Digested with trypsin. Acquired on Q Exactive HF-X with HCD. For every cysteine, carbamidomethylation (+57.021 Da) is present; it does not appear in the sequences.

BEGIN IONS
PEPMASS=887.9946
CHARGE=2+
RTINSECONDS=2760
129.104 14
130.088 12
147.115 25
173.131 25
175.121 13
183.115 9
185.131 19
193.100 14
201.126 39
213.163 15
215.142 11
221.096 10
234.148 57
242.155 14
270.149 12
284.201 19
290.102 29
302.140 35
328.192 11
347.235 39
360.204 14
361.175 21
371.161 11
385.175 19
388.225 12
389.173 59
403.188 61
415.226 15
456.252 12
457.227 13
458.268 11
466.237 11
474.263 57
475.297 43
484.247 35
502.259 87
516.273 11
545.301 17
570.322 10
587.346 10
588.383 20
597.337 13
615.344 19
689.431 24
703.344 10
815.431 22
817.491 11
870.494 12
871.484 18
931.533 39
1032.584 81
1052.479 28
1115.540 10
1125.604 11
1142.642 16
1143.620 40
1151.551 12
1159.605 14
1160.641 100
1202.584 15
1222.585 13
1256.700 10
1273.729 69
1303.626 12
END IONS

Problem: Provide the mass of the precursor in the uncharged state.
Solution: It comes to 1773.975 Da, via (m/z − 1.00728) × 2.

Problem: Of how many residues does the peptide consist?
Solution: Peptide length = 16 residues.

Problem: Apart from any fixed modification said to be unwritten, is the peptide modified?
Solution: No, none to report.

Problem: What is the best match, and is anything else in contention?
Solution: LSSDVIQTNQTLQLSK [firm, 99%]

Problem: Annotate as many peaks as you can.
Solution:
y10: 1160.641
b5: 502.259
y9: 1032.584
y11: 1273.729
b4: 403.188
SSDV internal: 389.173
y2: 234.148
a5: 474.263
y4: 475.297
y10-NH3: 1143.620
y3: 347.235
y8: 931.533
b2: 201.126
b5-H2O: 484.247
SDV internal: 302.140
SSD internal: 290.102
y1: 147.115
a2: 173.131
y6: 689.431
y5: 588.383
b6: 615.344
b4-H2O: 385.175
y10-H2O: 1142.642
VI internal: 213.163
SDVI internal: 415.226
IQ internal: 242.155
y1-H2O: 129.104
b6-H2O: 597.337
DVIQ internal: 456.252
b3-H2O: 270.149
y1-NH3: 130.088
y4-NH3: 458.268
DVI internal: 328.192
TL internal: 215.142
y7: 817.491
y11-NH3: 1256.700
a6: 587.346
b2-H2O: 183.115

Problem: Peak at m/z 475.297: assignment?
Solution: At m/z 475.297: y4, corresponding to the last 4 residues (QLSK), charge 1+.

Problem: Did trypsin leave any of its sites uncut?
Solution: No missed sites.